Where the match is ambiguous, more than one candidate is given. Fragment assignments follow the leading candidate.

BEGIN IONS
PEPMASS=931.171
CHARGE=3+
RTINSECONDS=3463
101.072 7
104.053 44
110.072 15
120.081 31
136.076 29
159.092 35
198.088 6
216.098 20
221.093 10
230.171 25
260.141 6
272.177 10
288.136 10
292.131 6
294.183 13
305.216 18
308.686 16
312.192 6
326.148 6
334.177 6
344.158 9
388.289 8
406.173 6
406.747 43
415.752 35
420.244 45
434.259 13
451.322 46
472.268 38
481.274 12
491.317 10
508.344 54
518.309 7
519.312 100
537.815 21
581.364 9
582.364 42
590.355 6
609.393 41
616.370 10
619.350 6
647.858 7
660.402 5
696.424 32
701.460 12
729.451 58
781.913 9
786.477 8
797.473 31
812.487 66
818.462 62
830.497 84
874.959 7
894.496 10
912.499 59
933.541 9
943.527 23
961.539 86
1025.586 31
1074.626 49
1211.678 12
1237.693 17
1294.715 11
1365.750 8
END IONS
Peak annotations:
y1 +K(+304.21): 451.322
y2 +G: 508.344
y3 +T: 609.393
y4 +S: 696.424
y5 +T: 797.473
y6 +D: 912.499
y7 +I: 1025.586
b1 +(+304.21)-D: 420.244
b2 +V: 519.312
b3 +P: 616.370
b4 +I: 729.451
b5 +T: 830.497
b6 +M: 961.539
b7 +I: 1074.626
b8 +Y: 1237.693
b9 +G: 1294.715
b10 +A: 1365.750
y6-H2O: 894.496
y9-H2O^2+: 647.858
b5-H2O: 812.487
b6-H2O: 943.527
a2: 491.317
a4: 701.460
a6: 933.541
internal NT-H2O: 198.088
internal NT: 216.098
internal YG: 221.093
internal TW-CO: 260.141
internal TW: 288.136
internal YGA: 292.131
internal PIT-H2O: 294.183
internal PIT: 312.192
internal IYG: 334.177
internal GANT: 344.158
internal YGAN: 406.173
imm M: 104.053
imm Y: 136.076
imm W: 159.092
cleaved tag: 305.216
Proposed sequence: (+304.21)-DVPITMIYGANTWIDTSTGK(+304.21)
Confidence: 99%
Calculated mass: 2790.4759 Da; Source protein: (Lyso)-N-acylphosphatidylethanolamine lipase (Abhd4, Q8VD66); Organism: Mus musculus; Measured neutral mass: 2790.491 Da; Residues the ladder does not order: N11-W13

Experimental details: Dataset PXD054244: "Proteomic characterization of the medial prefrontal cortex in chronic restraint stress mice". In terms of species, the sample is from Mus musculus. The sample: material: medial prefrontal cortex. The protein sample was treated with trypsin for digestion. Analysis was carried out on Orbitrap Fusion Lumos.